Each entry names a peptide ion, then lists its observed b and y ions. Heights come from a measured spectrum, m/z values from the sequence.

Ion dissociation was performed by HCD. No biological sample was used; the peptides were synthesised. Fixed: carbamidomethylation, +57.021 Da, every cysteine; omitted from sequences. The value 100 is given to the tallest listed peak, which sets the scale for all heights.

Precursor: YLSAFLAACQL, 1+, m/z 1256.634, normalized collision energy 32
260.160 -> 49.58 = y2 | 277.155 -> 73.29 = b2 | 364.187 -> 46.63 = b3 | 420.191 -> 88.62 = y3 | 435.224 -> 52.05 = b4
491.228 -> 14.00 = y4 | 562.265 -> 14.94 = y5 | 582.292 -> 100.00 = b5 | 675.349 -> 10.80 = y6 | 695.376 -> 34.69 = b6
766.413 -> 32.81 = b7 | 822.418 -> 5.36 = y7 | 837.451 -> 17.48 = b8

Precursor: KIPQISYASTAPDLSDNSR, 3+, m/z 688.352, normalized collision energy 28
175.119 -> 2.69 = y1 | 242.186 -> 5.99 = b2 | 376.194 -> 5.79 = y3 | 451.261 -> 11.13 = b8++ | 452.212 -> 61.04 = y8++
467.298 -> 2.01 = b4 | 487.731 -> 7.84 = y9++ | 491.221 -> 4.98 = y4 | 578.253 -> 15.97 = y5 | 580.382 -> 2.34 = b5
691.337 -> 19.53 = y6 | 806.364 -> 9.84 = y7 | 830.477 -> 4.92 = b7 | 901.514 -> 7.07 = b8 | 903.417 -> 100.00 = y8
911.434 -> 3.10 = y17++ | 974.454 -> 6.22 = y9 | 988.546 -> 2.53 = b9 | 1075.501 -> 2.20 = y10 | 1089.594 -> 4.36 = b10
1160.631 -> 10.23 = b11

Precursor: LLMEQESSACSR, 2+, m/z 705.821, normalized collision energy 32
175.119 -> 11.24 = y1 | 227.175 -> 99.41 = b2 | 262.151 -> 10.46 = y2 | 358.216 -> 9.97 = b3 | 422.182 -> 19.46 = y3
462.696 -> 5.80 = y8++ | 487.258 -> 8.56 = b4 | 493.219 -> 23.97 = y4 | 527.217 -> 2.18 = y9++ | 580.251 -> 38.89 = y5
592.737 -> 4.97 = y10++ | 615.317 -> 2.07 = b5 | 649.279 -> 5.08 = y11++ | 667.283 -> 92.19 = y6 | 744.360 -> 2.18 = b6
796.325 -> 86.04 = y7 | 924.384 -> 99.46 = y8 | 1053.427 -> 93.70 = y9 | 1184.467 -> 100.00 = y10 | 1297.551 -> 4.78 = y11

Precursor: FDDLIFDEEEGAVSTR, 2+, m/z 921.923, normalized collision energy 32
175.119 -> 4.81 = y1 | 263.103 -> 9.78 = b2 | 276.167 -> 1.95 = y2 | 363.199 -> 11.50 = y3 | 378.130 -> 71.92 = b3
462.267 -> 5.36 = y4 | 491.214 -> 21.02 = b4 | 533.304 -> 2.63 = y5 | 590.326 -> 15.00 = y6 | 604.298 -> 4.05 = b5
620.278 -> 0.95 = y11++ | 719.368 -> 11.55 = y7 | 751.366 -> 1.14 = b6 | 848.411 -> 12.87 = y8 | 977.453 -> 21.28 = y9
1092.480 -> 33.28 = y10 | 1239.549 -> 100.00 = y11 | 1352.633 -> 27.00 = y12 | 1465.717 -> 2.45 = y13 | 1580.744 -> 1.61 = y14

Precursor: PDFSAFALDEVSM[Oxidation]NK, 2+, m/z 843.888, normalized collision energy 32
147.113 -> 16.08 = y1 | 213.087 -> 100.00 = b2 | 261.156 -> 16.63 = y2 | 360.155 -> 49.27 = b3 | 408.191 -> 12.94 = y3
447.187 -> 20.84 = b4 | 495.223 -> 42.29 = y4 | 518.225 -> 20.52 = b5 | 594.292 -> 11.96 = y5 | 665.293 -> 11.26 = b6
723.334 -> 15.99 = y6 | 736.330 -> 9.39 = b7 | 838.361 -> 23.75 = y7 | 849.414 -> 6.00 = b8 | 951.445 -> 25.24 = y8
1022.482 -> 33.35 = y9 | 1169.551 -> 28.00 = y10 | 1240.588 -> 16.46 = y11 | 1327.620 -> 13.32 = y12

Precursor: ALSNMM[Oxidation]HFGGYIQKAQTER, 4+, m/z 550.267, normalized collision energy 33
175.119 -> 24.84 = y1 | 185.128 -> 33.15 = b2 | 272.160 -> 4.78 = b3 | 304.162 -> 2.66 = y2 | 325.186 -> 1.53 = y8+++
366.704 -> 12.59 = y6++ | 405.209 -> 14.88 = y3 | 430.733 -> 5.35 = y7++ | 487.275 -> 13.34 = y8++ | 512.264 -> 9.55 = y13+++
517.244 -> 1.59 = b5 | 532.255 -> 2.15 = b14+++ | 533.268 -> 36.67 = y4 | 561.275 -> 7.23 = y14+++ | 597.317 -> 6.68 = y10++
604.305 -> 100.00 = y5 | 604.956 -> 5.69 = y15+++ | 625.828 -> 32.50 = y11++ | 632.303 -> 1.56 = b17+++ | 642.970 -> 7.67 = y16+++
671.980 -> 33.57 = y17+++ | 699.362 -> 35.55 = y12++ | 732.400 -> 57.91 = y6 | 767.892 -> 35.62 = y13++ | 841.409 -> 8.29 = y14++
860.458 -> 46.24 = y7 | 906.930 -> 2.84 = y15++ | 973.543 -> 5.96 = y8 | 1250.649 -> 7.17 = y11 | 1397.717 -> 4.61 = y12

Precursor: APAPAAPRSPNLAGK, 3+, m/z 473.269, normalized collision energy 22
147.113 -> 0.65 = y1 | 169.097 -> 20.20 = b2 | 204.134 -> 1.19 = y2 | 240.134 -> 15.32 = b3 | 275.171 -> 0.25 = y3
337.187 -> 0.55 = b4 | 408.224 -> 0.16 = b5 | 470.272 -> 1.68 = y9++ | 479.261 -> 0.26 = b6 | 505.791 -> 1.70 = y10++
515.775 -> 0.24 = b11++ | 541.309 -> 5.86 = y11++ | 572.317 -> 0.85 = b12++ | 589.836 -> 100.00 = y12++ | 607.836 -> 0.75 = b13++
625.354 -> 67.14 = y13++ | 636.346 -> 0.31 = b14++ | 673.881 -> 14.92 = y14++ | 939.537 -> 0.32 = y9

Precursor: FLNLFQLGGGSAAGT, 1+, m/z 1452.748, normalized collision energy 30
261.160 -> 22.33 = b2 | 375.203 -> 100.00 = b3 | 488.287 -> 46.04 = b4 | 520.236 -> 4.19 = y7 | 577.258 -> 12.04 = y8
635.355 -> 21.23 = b5 | 690.342 -> 18.44 = y9 | 763.414 -> 32.89 = b6 | 818.400 -> 8.81 = y10 | 876.498 -> 25.20 = b7
933.519 -> 7.17 = b8 | 990.541 -> 5.66 = b9 | 1047.562 -> 4.24 = b10 | 1134.594 -> 2.97 = b11 | 1276.668 -> 2.73 = b13

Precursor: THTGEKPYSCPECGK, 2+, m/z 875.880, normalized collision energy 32
204.134 -> 8.70 = y2 | 239.114 -> 80.86 = b2 | 340.162 -> 22.31 = b3 | 364.165 -> 35.84 = y3 | 526.226 -> 26.49 = b5
590.260 -> 52.39 = y5 | 654.321 -> 26.54 = b6 | 694.301 -> 6.25 = b12++ | 750.291 -> 8.92 = y6 | 756.827 -> 29.42 = y13++
825.356 -> 28.25 = y14++ | 837.323 -> 11.17 = y7 | 1097.439 -> 100.00 = y9 | 1225.534 -> 8.72 = y10 | 1411.598 -> 10.74 = y12
1512.646 -> 10.53 = y13

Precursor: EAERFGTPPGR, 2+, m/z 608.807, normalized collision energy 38
175.119 -> 100.00 = y1 | 201.087 -> 10.59 = b2 | 232.140 -> 2.31 = y2 | 329.193 -> 8.54 = y3 | 426.246 -> 47.27 = y4
444.246 -> 22.40 = y8++ | 486.231 -> 7.24 = b4 | 508.767 -> 2.35 = y9++ | 584.315 -> 30.27 = y6 | 633.299 -> 2.47 = b5
690.321 -> 2.70 = b6 | 731.383 -> 33.25 = y7 | 791.368 -> 30.27 = b7 | 1042.495 -> 11.16 = b10

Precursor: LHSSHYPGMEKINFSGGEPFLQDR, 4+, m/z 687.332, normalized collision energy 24
175.119 -> 3.77 = y1 | 251.150 -> 11.46 = b2 | 266.148 -> 1.30 = y4++ | 281.640 -> 2.67 = b5++ | 290.146 -> 2.27 = y2
338.182 -> 1.40 = b3 | 363.172 -> 12.94 = b6++ | 388.208 -> 100.00 = y6++ | 411.698 -> 1.21 = b7++ | 418.204 -> 10.50 = y3
440.209 -> 0.95 = b8++ | 452.730 -> 0.55 = y7++ | 505.729 -> 1.19 = b9++ | 509.751 -> 0.80 = y9++ | 531.289 -> 18.30 = y4
547.933 -> 0.80 = b14+++ | 553.267 -> 0.54 = y10++ | 562.273 -> 14.93 = b5 | 570.251 -> 1.69 = b10++ | 576.944 -> 2.32 = b15+++
595.951 -> 1.23 = b16+++ | 614.958 -> 5.26 = b17+++ | 634.298 -> 0.91 = b11++ | 657.972 -> 31.59 = b18+++ | 674.663 -> 15.21 = y18+++
678.357 -> 17.20 = y5 | 683.823 -> 2.37 = y12++ | 690.323 -> 6.42 = b19+++ | 690.840 -> 0.90 = b12++ | 725.337 -> 22.08 = b6
729.018 -> 1.78 = y19+++ | 739.346 -> 1.25 = b20+++ | 740.365 -> 0.73 = y13++ | 747.862 -> 1.36 = b13++ | 775.410 -> 64.70 = y6
777.041 -> 0.65 = b21+++ | 804.412 -> 0.55 = y14++ | 821.396 -> 2.83 = b14++ | 822.389 -> 1.33 = b7 | 832.725 -> 6.70 = y22+++
864.912 -> 2.73 = b15++ | 868.934 -> 0.90 = y15++ | 878.412 -> 1.54 = y23+++ | 879.411 -> 1.57 = b8 | 893.422 -> 2.43 = b16++
904.452 -> 2.19 = y7 | 921.933 -> 7.37 = b17++ | 934.454 -> 1.02 = y16++ | 961.474 -> 2.37 = y8 | 962.965 -> 2.03 = y17++
986.455 -> 38.53 = b18++ | 1010.451 -> 0.74 = b9 | 1011.491 -> 14.92 = y18++ | 1018.495 -> 6.07 = y9 | 1105.527 -> 3.16 = y10
1108.515 -> 2.46 = b20++ | 1139.494 -> 1.42 = b10 | 1248.584 -> 2.85 = y22++

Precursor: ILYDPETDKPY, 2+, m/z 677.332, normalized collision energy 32
182.081 -> 2.40 = y1 | 227.175 -> 78.56 = b2 | 279.134 -> 33.89 = y2 | 390.239 -> 4.46 = b3 | 407.229 -> 19.03 = y3
425.203 -> 49.05 = y7++ | 482.717 -> 3.00 = y8++ | 505.266 -> 8.26 = b4 | 522.256 -> 6.34 = y4 | 620.790 -> 0.62 = y10++
623.304 -> 18.31 = y5 | 752.346 -> 7.05 = y6 | 849.399 -> 100.00 = y7 | 964.426 -> 20.47 = y8 | 1127.489 -> 35.16 = y9
1240.573 -> 5.91 = y10

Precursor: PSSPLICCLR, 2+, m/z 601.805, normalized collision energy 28
175.119 -> 32.54 = y1 | 185.092 -> 99.27 = b2 | 272.124 -> 30.40 = b3 | 466.246 -> 47.83 = y7++ | 509.762 -> 65.77 = y8++
608.264 -> 38.35 = y4 | 721.348 -> 68.95 = y5 | 834.432 -> 26.15 = y6 | 931.485 -> 100.00 = y7 | 1018.517 -> 57.28 = y8
1105.549 -> 36.52 = y9